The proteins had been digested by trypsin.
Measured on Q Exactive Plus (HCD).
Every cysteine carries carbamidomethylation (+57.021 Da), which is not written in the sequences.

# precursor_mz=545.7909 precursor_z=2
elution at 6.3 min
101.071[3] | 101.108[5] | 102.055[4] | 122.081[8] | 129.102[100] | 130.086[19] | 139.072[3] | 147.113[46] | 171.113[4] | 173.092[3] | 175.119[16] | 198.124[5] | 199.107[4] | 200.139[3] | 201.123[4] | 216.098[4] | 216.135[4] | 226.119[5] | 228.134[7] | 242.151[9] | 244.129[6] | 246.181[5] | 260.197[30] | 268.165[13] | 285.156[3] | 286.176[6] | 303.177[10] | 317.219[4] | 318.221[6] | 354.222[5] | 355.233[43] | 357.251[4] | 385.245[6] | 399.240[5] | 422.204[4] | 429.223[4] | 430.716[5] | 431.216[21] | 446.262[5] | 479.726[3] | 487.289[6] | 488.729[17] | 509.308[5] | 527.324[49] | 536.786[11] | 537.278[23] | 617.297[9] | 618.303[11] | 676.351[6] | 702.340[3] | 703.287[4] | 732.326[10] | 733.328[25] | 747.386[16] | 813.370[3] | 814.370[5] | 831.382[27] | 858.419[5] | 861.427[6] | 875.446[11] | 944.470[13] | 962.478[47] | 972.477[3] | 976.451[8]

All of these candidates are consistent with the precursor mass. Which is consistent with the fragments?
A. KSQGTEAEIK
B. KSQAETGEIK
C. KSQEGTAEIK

Answer B: KSQAETGEIK. Matching b and y ions: 9 for A, 11 for B and 9 for C.

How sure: high
What each peak is: immonium Q at 101.071, a1+ at 101.108, immonium E at 102.055, y1-H2O+ at 129.102, y1-NH3+ at 130.086, y1+ at 147.113, b2-H2O+ at 198.124, b2-NH3+ at 199.107, b2+ at 216.135, y2+ at 260.197, y8-H2O++ at 429.223, y4+ at 446.262, precursor-H2O++ at 536.786, precursor-NH3++ at 537.278, y6+ at 676.351, b7+ at 702.340, y7+ at 747.386, b8-H2O+ at 813.370, b8+ at 831.382, y8-NH3+ at 858.419, y8+ at 875.446, b9+ at 944.470, y9+ at 962.478